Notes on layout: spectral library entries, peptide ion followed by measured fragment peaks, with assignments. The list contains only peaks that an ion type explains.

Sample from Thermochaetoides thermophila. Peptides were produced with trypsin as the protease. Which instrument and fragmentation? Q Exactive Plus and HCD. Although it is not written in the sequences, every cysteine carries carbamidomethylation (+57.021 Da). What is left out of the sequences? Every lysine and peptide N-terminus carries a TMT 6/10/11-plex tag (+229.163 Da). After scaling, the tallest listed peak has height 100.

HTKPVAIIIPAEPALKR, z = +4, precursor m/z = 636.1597
> 169.096,7 = int. PA
> 175.118,11 = y1
> 230.169,33 = intact tag
> 268.164,6 = int. PVA
> 298.138,9 = int. PAE
> 364.901,8 = b6+++
> 367.227,8 = b1
> 381.248,12 = int. PVAI
> 398.765,9 = y5-NH3++
> 407.278,100 = y5++
> 413.270,56 = b3++
> 461.796,6 = b4++
> 468.277,5 = b2
> 494.332,11 = int. PVAII
> 511.330,24 = b5++
> 546.849,48 = b6++
> 555.844,52 = y8++
> 603.391,76 = b7++
> 612.385,21 = y9++
> 631.660,12 = parent-H2O++++
> 631.909,12 = parent-NH3++++
> 659.933,86 = b8++
> 668.930,13 = y10++
> 669.426,15 = y10++ isotope
> 692.122,8 = y15+++
> 716.475,59 = b9++
> 725.469,14 = y11++
> 760.989,15 = y12++
> 813.551,27 = y5
> 859.047,29 = y14++
> 865.043,9 = b12++
> 865.543,12 = b12++ isotope
> 1013.626,7 = y7
> 1093.652,9 = y8-NH3
> 1110.681,86 = y8
> 1223.773,12 = y9
> 1336.850,9 = y10
> 1431.946,6 = b9
Reliability: very strong

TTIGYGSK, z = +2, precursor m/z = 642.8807
> 230.170,87 = intact tag
> 303.222,12 = a1
> 331.217,39 = b1
> 376.274,23 = y1
> 404.269,6 = a2
> 414.255,6 = b2-H2O
> 432.264,48 = b2
> 463.307,14 = y2
> 517.354,17 = a3
> 520.328,43 = y3
> 527.338,7 = b3-H2O
> 545.348,39 = b3
> 602.370,27 = b4
> 633.875,36 = parent-H2O++
> 683.391,30 = y4
> 737.440,14 = a5
> 740.413,100 = y5
> 765.434,25 = b5
> 822.457,12 = b6
> 853.497,42 = y6
> 909.485,11 = b7
> 954.543,55 = y7
Reliability: very strong